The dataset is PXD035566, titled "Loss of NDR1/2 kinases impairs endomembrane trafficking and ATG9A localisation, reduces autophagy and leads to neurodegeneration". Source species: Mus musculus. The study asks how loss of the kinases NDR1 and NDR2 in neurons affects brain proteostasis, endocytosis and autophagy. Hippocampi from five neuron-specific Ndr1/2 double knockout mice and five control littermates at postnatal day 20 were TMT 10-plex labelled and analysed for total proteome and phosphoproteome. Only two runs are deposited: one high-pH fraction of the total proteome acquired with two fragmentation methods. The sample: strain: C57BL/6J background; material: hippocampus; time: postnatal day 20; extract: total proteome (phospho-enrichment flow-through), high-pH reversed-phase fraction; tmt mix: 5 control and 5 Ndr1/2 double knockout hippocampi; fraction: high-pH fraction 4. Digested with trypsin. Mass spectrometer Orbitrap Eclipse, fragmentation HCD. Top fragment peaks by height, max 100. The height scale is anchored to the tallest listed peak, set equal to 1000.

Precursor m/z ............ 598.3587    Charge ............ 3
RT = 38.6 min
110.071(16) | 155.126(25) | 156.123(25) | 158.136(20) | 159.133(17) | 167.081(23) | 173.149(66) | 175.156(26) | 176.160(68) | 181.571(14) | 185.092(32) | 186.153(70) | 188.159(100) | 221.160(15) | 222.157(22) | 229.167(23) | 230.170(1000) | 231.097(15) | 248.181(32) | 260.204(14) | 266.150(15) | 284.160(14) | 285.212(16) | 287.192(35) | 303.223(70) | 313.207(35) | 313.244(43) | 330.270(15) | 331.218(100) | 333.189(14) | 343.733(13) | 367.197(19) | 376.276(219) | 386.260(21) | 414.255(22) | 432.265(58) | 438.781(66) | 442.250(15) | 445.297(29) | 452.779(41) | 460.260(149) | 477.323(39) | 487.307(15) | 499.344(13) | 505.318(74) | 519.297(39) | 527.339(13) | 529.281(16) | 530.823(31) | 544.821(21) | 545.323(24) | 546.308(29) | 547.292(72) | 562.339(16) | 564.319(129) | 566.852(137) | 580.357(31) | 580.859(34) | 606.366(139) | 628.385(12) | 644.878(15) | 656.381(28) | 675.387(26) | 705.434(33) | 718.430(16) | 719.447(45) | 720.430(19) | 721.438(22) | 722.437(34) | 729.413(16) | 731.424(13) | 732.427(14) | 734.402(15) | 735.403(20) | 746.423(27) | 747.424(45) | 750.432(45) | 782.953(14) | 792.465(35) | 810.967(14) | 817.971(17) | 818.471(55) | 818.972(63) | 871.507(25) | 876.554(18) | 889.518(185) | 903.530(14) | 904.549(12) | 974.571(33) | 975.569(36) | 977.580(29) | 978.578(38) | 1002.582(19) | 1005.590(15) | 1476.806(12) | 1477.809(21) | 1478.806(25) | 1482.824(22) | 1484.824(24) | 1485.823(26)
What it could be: {"(+229.16)-TESK(+229.16)PSVTEK(+229.16)": "99%"}
Theoretical neutral mass: 1792.0551 Da
Precursor error: -0.4 ppm
Source protein: Microtubule-associated protein 1B (Map1b, P14873)
Protein positions: 596-605
Organism: Mus musculus
Measured neutral mass: 1792.054 Da
Stretches of unproven order: none
Peak identities: {"cleaved tag": 230.170, "int(PSV-H2O)": 266.150, "int(PSV)": 284.160, "a1": 303.223, "b1": 331.218, "y1": 376.276, "a2": 432.265, "b2-H2O": 442.250, "b4++": 452.779, "b2": 460.260, "y2-H2O": 487.307, "y2": 505.318, "a3": 519.297, "b3-H2O": 529.281, "b6++": 544.821, "b6++ 13C": 545.323, "b3": 547.292, "y3": 606.366, "b8++": 644.878, "y4": 705.434, "y5": 792.465, "y6-H2O": 871.507, "a4": 876.554, "y6": 889.518, "b4": 904.549}